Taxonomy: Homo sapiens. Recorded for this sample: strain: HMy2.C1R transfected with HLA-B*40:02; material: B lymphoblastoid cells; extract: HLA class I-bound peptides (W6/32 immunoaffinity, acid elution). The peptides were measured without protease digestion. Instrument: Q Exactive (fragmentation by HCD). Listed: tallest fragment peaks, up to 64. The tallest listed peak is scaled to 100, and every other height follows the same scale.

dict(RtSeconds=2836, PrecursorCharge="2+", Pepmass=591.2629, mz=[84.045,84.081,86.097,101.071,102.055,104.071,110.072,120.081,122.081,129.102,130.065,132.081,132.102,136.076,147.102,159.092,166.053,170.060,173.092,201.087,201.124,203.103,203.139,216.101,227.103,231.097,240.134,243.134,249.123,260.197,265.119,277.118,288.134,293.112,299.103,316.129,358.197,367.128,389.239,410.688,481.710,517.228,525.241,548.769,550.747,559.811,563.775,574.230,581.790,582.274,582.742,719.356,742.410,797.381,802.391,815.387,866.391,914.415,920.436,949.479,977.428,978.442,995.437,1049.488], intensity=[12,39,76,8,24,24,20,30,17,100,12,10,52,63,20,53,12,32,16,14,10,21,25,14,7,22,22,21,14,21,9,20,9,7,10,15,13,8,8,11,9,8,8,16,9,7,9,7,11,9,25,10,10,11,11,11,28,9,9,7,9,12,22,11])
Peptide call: WEM(+15.99)NSEEKL
Confidence: 0.99
Modifications: oxidation on M3
Chemical formula: C50H76N12O19S
Error: +3.6 ppm
Explained intensity: 35%
Bond coverage: 6 of 8
Protein match: Peptidyl-prolyl cis-trans isomerase FKBP4 (FKBP4, Q02790)
Species: Homo sapiens
Measured neutral mass: 1180.511 Da
Fragment annotation: 86.097 = L/I immonium, 159.092 = W immonium, 132.102 = y1+, 84.081 = K-NH3 immonium, 866.391 = y7+, 582.742 = precursor-NH3++, 102.055 = E immonium, 995.437 = y8+, 260.197 = y2+, 316.129 = b2+, 84.045 = E-H2O immonium, 802.391 = y7-CH4SO+, 719.356 = y6+, 288.134 = a2+, 977.428 = y8-H2O+, 389.239 = y3+